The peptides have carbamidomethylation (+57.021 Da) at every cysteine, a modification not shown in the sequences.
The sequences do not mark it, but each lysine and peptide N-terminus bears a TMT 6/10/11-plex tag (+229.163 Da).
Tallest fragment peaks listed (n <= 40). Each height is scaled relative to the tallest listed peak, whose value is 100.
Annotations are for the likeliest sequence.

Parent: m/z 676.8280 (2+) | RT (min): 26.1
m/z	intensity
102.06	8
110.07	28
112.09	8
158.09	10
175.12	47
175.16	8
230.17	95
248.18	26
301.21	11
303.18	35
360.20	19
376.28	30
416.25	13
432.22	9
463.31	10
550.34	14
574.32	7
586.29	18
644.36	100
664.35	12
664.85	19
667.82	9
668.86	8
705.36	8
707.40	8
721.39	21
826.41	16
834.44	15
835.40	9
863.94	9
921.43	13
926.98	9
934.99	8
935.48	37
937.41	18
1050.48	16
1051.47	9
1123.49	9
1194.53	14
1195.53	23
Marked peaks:
| m/z | ion |
|---|---|
| 102.06 | Imm-E |
| 112.09 | Imm-R-NH3 |
| 158.09 | y1-NH3 |
| 175.12 | y1 |
| 230.17 | whole tag |
| 303.18 | y2 |
| 416.25 | b1 |
| 432.22 | y3 |
| 574.32 | b3 |
| 667.82 | parent-H2O^2 |
| 705.36 | b4 |
| 921.43 | b6 |
| 937.41 | y8 |
| 1050.48 | b7 |
Match: WASMSEEQR
ID confidence: 99%
Mods: only the fixed ones
Calculated monoisotopic mass: 1351.6393 Da
Precursor mass error: +1.6 ppm
Cleavages seen: 6 of 8
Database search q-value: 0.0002
Species: Rattus norvegicus
Order not shown by the fragments: A2-S3, S5-E6

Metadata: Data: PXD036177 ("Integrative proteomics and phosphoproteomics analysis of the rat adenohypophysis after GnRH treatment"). The sample comes from Rattus norvegicus. Sample conditions: material: adenohypophysis; multiplexed conditions: negative control and GnRH (gonadorelin) treated. enzyme=trypsin. The peptide ions were fragmented by HCD; the mass spectrometer was Q Exactive HF.